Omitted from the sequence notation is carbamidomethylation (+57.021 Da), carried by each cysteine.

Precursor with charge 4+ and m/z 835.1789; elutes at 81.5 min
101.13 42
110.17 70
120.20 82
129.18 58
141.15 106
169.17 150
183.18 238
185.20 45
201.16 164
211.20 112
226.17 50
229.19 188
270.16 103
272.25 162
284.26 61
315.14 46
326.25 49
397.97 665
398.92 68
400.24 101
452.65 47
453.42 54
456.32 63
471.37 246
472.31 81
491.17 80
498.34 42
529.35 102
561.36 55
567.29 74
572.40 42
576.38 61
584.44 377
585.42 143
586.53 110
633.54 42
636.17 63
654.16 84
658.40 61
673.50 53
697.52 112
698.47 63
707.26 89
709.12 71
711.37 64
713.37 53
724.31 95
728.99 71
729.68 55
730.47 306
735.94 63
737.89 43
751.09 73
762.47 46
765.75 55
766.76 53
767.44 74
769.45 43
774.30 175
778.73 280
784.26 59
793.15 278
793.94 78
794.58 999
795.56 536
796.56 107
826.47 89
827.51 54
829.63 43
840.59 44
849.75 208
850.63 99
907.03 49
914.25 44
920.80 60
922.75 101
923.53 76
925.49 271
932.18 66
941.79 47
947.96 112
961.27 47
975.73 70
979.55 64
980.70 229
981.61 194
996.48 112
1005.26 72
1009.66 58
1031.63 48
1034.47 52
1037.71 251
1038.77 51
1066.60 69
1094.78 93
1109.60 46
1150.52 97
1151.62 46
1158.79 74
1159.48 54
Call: IDPATGEQEIAHHVGEQIFDGNGQPIIAKPR, probability 0.99
Modifications: none
Chemical formula: C146H229N43O47
Theoretical neutral mass: 3336.6851 Da
Precursor mass error: +0.4 ppm
Matched intensity: 43%
Bonds covered: 12 of 30
Protein: Putative virion structural protein 2 (SPN3US_0048, G5DEE1)
Position in protein: 759-789
Protein's organism: Salmonella phage
Observed mass: 3336.686 Da
Fragment ions: 272.25: y2+, 400.24: y3+, 471.37: y4+, 584.44: y5+, 697.52: y6+, 794.58: y7+, 397.97: y7++, 229.19: b2+, 326.25: b3+, 498.34: b5+, 778.73: b15++, 907.03: b17++, 1094.78: b20++, 730.47: b20+++, 211.20: b2-H2O+, 201.16: a2+, 110.17: imm(H), 120.20: imm(F), 472.31: y4+ isotope, 585.42: y5+ isotope, 698.47: y6+ isotope, 795.56: y7+ isotope

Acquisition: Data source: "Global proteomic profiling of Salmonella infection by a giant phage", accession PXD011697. Material from Salmonella phage SPN3US was analysed. Sample details: material: cells; medium: M9CA medium with glucose. The peptides come from proteins digested with trypsin. Measured on Orbitrap Fusion Lumos. Fragments were measured at unit resolution, so match them within 0.5 m/z.